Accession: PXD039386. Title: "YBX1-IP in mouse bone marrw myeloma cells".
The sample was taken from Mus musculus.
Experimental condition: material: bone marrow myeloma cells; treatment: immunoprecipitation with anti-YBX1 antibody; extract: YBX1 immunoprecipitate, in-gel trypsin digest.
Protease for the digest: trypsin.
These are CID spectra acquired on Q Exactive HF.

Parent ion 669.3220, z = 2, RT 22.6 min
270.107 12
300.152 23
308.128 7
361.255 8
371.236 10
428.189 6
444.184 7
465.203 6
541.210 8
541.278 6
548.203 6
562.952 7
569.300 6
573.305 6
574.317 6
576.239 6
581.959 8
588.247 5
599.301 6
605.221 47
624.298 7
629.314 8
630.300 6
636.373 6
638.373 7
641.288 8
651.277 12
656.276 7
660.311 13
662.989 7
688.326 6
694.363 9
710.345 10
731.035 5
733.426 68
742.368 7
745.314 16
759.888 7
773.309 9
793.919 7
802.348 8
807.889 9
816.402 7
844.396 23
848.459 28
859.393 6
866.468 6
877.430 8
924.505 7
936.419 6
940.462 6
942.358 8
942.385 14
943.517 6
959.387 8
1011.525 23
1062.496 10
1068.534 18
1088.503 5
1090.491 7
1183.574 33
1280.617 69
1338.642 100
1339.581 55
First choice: GPN[+0.9840]GYDPQFITK (99%)
Share of listed intensity explained: 39%
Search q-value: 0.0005
Source protein: Putative helicase MOV-10 (Mov10, P23249)
Position in protein: 717-728
Taxon: Mus musculus
Neutral mass: 1336.629 Da
Stretches of unproven order: Q8-I10, T11-K12
Peak assignments:
636.37,y5
733.43,y6
848.46,y7
1011.53,y8
1068.53,y9
1183.57,y10
1280.62,y11
270.11,b3
605.22,b6
1090.49,b10
959.39,b9-H2O
1062.50,a10
660.31,precursor-H2O++
548.20,internal PN[+0.9840]GYD